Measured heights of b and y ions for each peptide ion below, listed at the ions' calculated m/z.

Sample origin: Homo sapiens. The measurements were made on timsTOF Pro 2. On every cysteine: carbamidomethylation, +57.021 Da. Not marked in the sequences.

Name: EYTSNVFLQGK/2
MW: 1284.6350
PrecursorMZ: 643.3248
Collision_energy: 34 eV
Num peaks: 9
293.113 999 b2
332.193 927 y3
445.277 348 y4
592.345 753 y5
595.236 550 b5
691.414 536 y6
805.457 333 y7
892.489 188 y8
993.536 159 y9

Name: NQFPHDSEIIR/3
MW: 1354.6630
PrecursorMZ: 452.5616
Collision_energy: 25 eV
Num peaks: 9
390.177 356 b3
401.287 597 y3
435.227 723 y7(2+)
483.754 999 y8(2+)
557.288 402 y9(2+)
617.362 161 y5
732.389 241 y6
869.448 620 y7
966.500 126 y8

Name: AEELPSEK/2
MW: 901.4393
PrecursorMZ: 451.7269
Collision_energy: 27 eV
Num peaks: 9
276.155 194 y2
330.130 367 b3
363.187 323 y3
443.214 97 b4
460.240 999 y4
573.324 737 y5
702.367 367 y6
756.341 169 b7
831.409 183 y7

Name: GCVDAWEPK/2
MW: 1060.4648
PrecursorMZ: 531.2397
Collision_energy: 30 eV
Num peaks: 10
218.059 808 b2
244.166 417 y2
373.208 565 y3
432.155 113 b4
503.192 174 b5
559.287 582 y4
630.325 617 y5
689.271 235 b6
745.352 938 y6
844.420 999 y7

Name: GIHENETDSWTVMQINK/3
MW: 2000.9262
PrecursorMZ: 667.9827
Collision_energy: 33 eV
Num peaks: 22
261.156 266 y2
308.172 286 b3
366.707 366 y6(2+)
374.240 446 y3
391.177 180 b7(2+)
437.214 273 b4
492.207 366 b9(2+)
502.298 180 y4
551.257 240 b5
553.787 306 y9(2+)
585.247 266 b10(2+)
633.339 999 y5
635.770 293 b11(2+)
680.300 87 b6
732.407 626 y6
781.348 186 b7
833.455 586 y7
896.374 366 b8
928.418 87 b16(2+)
983.406 173 b9
1019.534 173 y8
1106.566 140 y9

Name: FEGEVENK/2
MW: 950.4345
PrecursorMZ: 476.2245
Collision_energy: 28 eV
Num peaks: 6
261.156 394 y2
277.118 394 b2
390.198 366 y3
618.309 338 y5
675.331 999 y6
804.373 211 y7

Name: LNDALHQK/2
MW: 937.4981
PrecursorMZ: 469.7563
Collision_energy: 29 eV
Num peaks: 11
228.134 135 b2
275.171 393 y2
343.161 354 b3
412.230 348 y3
414.198 380 b4
525.314 264 y4
596.352 284 y5
664.341 77 b6
711.378 999 y6
792.400 232 b7
825.421 168 y7

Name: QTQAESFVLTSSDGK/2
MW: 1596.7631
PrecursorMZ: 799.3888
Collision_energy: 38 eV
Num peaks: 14
204.134 999 y2
319.161 483 y3
358.172 439 b3
406.193 296 y4
429.209 801 b4
493.225 549 y5
558.252 494 b5
594.273 593 y6
645.284 406 b6
707.357 494 y7
806.425 110 y8
953.494 220 y9
1004.505 220 b9
1040.526 252 y10

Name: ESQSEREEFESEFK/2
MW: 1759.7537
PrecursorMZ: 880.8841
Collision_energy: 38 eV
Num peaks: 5
294.181 772 y2
510.256 568 y4
639.298 568 y5
786.367 590 y6
1338.544 999 b11

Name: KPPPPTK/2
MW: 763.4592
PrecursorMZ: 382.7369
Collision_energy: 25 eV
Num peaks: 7
248.160 225 y2
345.213 315 y3
420.261 153 b4
442.266 338 y4
539.319 999 y5
618.361 140 b6
636.372 508 y6